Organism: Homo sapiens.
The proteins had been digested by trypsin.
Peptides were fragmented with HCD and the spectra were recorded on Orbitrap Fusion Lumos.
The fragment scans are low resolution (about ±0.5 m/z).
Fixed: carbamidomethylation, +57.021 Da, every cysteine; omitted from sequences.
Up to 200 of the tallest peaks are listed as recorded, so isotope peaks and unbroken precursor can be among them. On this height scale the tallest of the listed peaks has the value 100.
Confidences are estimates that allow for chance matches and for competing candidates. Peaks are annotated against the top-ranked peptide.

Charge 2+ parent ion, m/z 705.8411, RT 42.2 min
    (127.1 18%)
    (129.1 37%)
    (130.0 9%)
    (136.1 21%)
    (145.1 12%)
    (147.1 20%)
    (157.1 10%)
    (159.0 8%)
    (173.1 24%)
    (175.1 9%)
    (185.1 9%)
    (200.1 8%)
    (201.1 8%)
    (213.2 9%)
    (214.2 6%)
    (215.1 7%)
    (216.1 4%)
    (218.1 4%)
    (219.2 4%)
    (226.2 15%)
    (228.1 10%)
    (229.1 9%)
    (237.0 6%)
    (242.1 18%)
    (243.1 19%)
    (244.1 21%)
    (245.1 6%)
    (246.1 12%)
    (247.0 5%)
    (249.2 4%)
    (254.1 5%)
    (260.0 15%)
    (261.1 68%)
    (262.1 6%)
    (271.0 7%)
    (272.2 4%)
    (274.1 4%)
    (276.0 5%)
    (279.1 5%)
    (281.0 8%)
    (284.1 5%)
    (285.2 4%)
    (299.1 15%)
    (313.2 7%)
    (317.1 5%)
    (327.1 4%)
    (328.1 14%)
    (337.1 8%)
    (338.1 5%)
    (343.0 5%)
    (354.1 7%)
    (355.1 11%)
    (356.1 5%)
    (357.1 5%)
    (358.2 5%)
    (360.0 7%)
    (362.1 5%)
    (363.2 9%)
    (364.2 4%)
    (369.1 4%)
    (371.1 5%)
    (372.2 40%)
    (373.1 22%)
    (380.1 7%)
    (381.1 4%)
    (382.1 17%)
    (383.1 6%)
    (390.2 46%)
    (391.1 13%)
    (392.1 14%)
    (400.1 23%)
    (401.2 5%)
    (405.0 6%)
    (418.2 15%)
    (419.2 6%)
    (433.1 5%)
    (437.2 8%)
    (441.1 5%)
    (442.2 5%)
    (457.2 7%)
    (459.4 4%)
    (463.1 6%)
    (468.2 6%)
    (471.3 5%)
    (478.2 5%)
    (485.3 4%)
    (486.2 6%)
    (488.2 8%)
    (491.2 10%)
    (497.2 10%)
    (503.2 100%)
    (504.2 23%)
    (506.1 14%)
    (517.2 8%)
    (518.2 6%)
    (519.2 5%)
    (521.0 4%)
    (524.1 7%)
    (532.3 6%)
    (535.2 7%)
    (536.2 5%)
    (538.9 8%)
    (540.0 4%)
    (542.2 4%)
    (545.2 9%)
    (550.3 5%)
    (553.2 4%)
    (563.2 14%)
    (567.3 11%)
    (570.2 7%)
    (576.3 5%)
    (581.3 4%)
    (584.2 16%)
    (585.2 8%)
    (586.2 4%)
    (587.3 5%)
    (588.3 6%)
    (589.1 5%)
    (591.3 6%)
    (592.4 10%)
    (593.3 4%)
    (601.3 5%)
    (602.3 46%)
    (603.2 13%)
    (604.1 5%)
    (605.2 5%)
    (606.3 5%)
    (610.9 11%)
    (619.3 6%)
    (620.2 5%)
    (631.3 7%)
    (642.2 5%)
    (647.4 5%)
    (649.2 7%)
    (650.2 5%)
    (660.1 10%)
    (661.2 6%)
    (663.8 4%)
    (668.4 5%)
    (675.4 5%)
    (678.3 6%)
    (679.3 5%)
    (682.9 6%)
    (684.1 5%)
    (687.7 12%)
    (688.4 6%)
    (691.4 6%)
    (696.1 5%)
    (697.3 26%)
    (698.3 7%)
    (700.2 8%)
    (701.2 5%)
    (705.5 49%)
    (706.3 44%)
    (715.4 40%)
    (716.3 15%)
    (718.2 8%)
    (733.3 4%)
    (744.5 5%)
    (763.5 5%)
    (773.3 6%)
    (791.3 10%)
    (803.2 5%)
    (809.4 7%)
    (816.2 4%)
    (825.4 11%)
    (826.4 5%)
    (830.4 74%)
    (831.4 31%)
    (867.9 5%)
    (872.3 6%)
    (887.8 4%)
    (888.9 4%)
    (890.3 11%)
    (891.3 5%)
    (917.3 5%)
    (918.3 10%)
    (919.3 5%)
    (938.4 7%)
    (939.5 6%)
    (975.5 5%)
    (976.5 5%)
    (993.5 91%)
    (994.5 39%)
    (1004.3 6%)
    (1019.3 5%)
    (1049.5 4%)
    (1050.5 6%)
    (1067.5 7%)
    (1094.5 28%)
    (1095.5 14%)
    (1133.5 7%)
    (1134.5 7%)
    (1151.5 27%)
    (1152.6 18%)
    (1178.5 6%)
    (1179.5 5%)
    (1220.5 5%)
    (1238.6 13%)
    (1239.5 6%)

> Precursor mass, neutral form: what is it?
1409.668 Da, where the mass equals 2 times (m/z − 1.00728).

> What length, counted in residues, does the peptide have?
13 residues.

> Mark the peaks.
y1 +K = 147.1 | y2 +N = 261.1 | y3 +E = 390.2 | y4 +L = 503.2 | y5 +V = 602.3 | y6 +L = 715.4 | y7 +D = 830.4 | y8 +Y = 993.5 | y8++ = 497.2 | y9 +T = 1094.5 | y10 +G = 1151.5 | y11 +S = 1238.6 | b2 +GD = 173.1 | b3 +S = 260.0 | b4 +G = 317.1 | b5 +T = 418.2 | b7 +YD = 696.1 | b8 +L = 809.4 | y1-H2O = 129.1 | y2-H2O = 243.1 | y2-NH3 = 244.1 | y3-H2O = 372.2 | y4-H2O = 485.3 | y4-NH3 = 486.2 | y8-H2O = 975.5 | y10-NH3 = 1134.5 | y11-H2O = 1220.5 | b3-H2O = 242.1 | b4-H2O = 299.1 | b5-H2O = 400.1 | b6-H2O = 563.2 | b8-H2O = 791.3 | b9-H2O = 890.3 | a2 = 145.1 | imm Y = 136.1 | y3 isotope = 391.1 | b5-H2O isotope = 401.2 | y4 isotope = 504.2 | y5 isotope = 603.2 | y6 isotope = 716.3 | y7 isotope = 831.4 | b9-H2O isotope = 891.3 | y8 isotope = 994.5 | y9 isotope = 1095.5 | y10 isotope = 1152.6 | y11 isotope = 1239.5

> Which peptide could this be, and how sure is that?
GDSGTYDLVLENK - near certain

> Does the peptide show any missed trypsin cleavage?
Zero missed sites.

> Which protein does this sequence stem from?
Titin (TTN, Q8WZ42), residues 31127 to 31139.

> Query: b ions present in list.
b2, b3, b4, b5, b7 and b8.

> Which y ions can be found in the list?
y1, y2, y3, y4, y5, y6, y7, y8, y9, y10 and y11.